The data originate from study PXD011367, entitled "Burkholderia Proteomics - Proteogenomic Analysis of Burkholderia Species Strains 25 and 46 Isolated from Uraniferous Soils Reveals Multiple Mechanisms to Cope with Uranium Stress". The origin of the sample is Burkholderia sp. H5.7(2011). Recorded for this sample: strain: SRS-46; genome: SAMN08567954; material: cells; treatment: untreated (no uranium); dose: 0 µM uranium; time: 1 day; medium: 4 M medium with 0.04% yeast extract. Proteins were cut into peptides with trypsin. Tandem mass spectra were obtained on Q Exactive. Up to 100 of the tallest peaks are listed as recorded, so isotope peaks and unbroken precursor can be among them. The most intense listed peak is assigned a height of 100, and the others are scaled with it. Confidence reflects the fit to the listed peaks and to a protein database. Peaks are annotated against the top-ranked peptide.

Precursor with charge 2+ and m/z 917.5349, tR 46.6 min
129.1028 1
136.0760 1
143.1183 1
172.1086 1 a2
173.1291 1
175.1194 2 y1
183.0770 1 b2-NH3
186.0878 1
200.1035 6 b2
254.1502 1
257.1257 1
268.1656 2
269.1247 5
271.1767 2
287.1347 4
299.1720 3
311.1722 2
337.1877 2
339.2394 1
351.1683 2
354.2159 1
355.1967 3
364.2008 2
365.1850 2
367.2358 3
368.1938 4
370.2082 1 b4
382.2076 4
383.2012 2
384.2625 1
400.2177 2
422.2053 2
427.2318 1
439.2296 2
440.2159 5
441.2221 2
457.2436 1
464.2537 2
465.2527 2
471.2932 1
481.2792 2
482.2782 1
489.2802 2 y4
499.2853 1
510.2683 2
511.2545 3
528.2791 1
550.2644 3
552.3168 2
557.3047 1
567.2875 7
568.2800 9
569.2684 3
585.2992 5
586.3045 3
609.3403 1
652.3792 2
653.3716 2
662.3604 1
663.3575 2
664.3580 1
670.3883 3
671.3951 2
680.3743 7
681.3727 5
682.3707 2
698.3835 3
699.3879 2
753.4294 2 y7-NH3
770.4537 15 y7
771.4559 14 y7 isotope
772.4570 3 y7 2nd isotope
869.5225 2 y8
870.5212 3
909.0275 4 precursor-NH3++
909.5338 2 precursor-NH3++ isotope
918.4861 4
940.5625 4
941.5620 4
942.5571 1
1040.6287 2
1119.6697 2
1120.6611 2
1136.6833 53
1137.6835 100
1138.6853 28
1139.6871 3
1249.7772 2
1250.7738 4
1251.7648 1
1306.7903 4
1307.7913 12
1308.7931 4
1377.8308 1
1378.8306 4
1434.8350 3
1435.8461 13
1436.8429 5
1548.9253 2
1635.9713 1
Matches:
- QAAVAGGIPVTVPALTVNR | probable
Error: +4.4 ppm; Bond coverage: 6 of 18; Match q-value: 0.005; Protein match: Acetyl-CoA acetyltransferase (WJ35_21195, A0A1B4LK76); Position in protein: 70-88